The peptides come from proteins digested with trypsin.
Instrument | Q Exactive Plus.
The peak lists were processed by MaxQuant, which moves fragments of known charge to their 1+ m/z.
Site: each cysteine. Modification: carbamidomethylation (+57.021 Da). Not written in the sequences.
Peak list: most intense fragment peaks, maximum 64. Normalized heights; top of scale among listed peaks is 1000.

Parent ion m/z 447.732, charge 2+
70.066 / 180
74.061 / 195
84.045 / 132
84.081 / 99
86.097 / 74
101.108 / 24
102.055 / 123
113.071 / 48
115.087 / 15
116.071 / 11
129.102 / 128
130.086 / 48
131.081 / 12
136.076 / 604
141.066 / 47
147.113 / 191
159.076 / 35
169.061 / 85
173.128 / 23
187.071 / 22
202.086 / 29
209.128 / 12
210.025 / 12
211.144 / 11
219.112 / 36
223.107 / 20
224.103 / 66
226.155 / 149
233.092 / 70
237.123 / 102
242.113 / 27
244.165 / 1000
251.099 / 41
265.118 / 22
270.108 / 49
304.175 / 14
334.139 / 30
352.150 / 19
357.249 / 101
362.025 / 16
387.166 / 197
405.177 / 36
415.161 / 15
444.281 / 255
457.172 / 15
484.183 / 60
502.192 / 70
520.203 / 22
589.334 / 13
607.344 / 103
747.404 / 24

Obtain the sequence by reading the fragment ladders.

The precursor is at m/z 447.732, its charge is 2+, and its neutral mass is 893.449 Da.

Take water plus a proton (19.018) as the start and read the y series from the C-terminus:
y1 147.113: +128.095 = K
y2 244.165: +97.052 = P
y3 357.249: +113.084 = L/I
y4 444.281: +87.032 = S
y5 607.344: +163.063 = Y
From the final y ion to the whole peptide (MH+): 287.11 = a mass that would fit T + W

That gives [287.11 Da]YSLPK; these steps do not settle the rest. Each L may be isoleucine.

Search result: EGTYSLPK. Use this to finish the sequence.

EGT weighs 287.112, for the gap of 287.11.
Total: 893.449 Da calculated, 893.449 Da from the precursor.

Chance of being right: 0.99
Annotated peaks: y1 = 147.113, y2 = 244.165, y3 = 357.249, y4 = 444.281, y5 = 607.344, y5^2+ = 304.175, b2 = 187.071, y1-18 = 129.102, y1-17 = 130.086, y2-18 = 226.155, y5-18 = 589.334, y7-18 = 747.404, b2-18 = 169.061, b3-18 = 270.108, b5-18 = 520.203, a1 = 102.055, a2 = 159.076, int LP = 211.144, int TY-28 = 237.123, int TY = 265.118, int TYS-18 = 334.139, int TYS = 352.150, imm P = 70.066, imm T = 74.061, imm E-18 = 84.045, imm K-17 = 84.081, imm L/I = 86.097, imm K = 101.108, imm Y = 136.076